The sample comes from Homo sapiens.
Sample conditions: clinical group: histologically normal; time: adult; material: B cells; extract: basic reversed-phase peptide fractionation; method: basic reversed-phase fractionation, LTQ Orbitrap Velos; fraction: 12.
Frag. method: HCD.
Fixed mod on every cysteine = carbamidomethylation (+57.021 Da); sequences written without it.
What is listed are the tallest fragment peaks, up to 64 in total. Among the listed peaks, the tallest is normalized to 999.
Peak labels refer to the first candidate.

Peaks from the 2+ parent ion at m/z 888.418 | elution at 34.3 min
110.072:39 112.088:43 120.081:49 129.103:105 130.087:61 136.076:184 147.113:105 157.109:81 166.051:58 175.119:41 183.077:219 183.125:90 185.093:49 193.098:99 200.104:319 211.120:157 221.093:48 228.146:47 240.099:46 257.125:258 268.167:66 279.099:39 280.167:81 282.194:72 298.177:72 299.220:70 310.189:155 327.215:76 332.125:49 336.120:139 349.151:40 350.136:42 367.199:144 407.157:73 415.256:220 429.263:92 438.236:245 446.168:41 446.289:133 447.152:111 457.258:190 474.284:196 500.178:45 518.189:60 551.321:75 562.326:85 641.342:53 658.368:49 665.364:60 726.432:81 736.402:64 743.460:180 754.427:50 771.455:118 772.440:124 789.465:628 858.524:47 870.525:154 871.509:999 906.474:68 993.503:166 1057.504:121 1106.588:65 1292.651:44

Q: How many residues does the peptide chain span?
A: It has 17 residues.

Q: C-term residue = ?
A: K, lysine.

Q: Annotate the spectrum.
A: 200.104 [b2+], 257.125 [b3+], 438.236 [y4+], 183.077 [b2-NH3+], 136.076 [imm(Y)], 993.503 [y10-CH4SO+], 367.199 [y3+], 336.120 [int GYD], 1057.504 [y10+], 147.113 [y1+], 129.103 [y1-H2O+], 551.321 [y5+], 407.157 [int GYDA], 906.474 [y9-CH4SO+], 1106.588 [y11-CH4SO+], 736.402 [y7+], 130.087 [y1-NH3+], 665.364 [y6+], 518.189 [b5-NH3+], 240.099 [b3-NH3+], 1292.651 [y13-CH4SO+], 350.136 [int YDA], 349.151 [int QGY]

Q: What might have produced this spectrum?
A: AQGYDALSSM(ox)ANIAGYK
Probability correct: 0.99
Other possibilities: none

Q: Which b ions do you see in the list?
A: b2 and b3.